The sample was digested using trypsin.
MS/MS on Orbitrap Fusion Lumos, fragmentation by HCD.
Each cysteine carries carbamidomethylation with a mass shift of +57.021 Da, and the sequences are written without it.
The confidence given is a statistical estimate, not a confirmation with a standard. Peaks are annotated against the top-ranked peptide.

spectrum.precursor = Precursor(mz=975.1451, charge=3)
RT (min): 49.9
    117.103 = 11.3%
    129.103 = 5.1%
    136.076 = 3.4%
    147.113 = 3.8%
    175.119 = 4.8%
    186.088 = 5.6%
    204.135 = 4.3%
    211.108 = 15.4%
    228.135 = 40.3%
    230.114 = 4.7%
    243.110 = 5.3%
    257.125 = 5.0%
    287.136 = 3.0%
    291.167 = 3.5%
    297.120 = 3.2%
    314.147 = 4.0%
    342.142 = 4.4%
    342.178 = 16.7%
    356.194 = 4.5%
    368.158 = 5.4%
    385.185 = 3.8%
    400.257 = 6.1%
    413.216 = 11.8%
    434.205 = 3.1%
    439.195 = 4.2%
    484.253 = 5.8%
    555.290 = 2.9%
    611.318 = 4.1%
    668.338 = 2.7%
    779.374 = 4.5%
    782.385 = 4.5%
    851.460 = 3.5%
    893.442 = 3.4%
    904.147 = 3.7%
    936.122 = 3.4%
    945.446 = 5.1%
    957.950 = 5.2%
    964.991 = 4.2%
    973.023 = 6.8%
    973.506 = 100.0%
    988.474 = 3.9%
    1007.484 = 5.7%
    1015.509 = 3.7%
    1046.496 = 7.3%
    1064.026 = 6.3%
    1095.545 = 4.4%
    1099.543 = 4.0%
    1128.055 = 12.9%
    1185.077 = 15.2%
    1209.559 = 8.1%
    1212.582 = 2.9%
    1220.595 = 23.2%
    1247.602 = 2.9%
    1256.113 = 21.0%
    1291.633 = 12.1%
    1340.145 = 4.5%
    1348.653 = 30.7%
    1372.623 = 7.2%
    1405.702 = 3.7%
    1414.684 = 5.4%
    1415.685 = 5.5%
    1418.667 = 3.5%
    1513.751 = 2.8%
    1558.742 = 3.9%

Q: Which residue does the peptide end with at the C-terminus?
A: R, that is, arginine.

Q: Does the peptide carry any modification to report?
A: No modification to report.

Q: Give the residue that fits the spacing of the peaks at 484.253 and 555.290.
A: The gap is 71.037, which matches alanine (A), residue mass 71.037.

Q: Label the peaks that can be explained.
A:
y1	175.119
y6	668.338
y7	782.385
y8	945.446
y9	1046.496
y10	1209.559
y11	1372.623
y13++	779.374
y16++	957.950
y17++	1007.484
y18++	1064.026
y19++	1099.543
y20++	1128.055
y21++	1185.077
y22++	1220.595
y23++	1256.113
y24++	1291.633
y25++	1348.653
b2	228.135
b3	342.178
b4	413.216
b5	484.253
b6	555.290
y23-NH3++	1247.602
y25-NH3++	1340.145
b2-NH3	211.108
b15-H2O	1405.702
internal-NA	186.088
internal-QN	243.110
internal-NAA	257.125
internal-NTA	287.136
internal-QNA	314.147
internal-NGAL	356.194
internal-QNAA	385.185
imm. Y	136.076

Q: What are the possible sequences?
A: VQNAAANGALVEIDGKYYTYNTAYASR (confident)

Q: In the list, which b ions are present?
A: b2, b3, b4, b5 and b6.

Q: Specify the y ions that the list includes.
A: y1, y6, y7, y8, y9, y10, y11, y13, y16, y17, y18, y19, y20, y21, y22, y23, y24 and y25.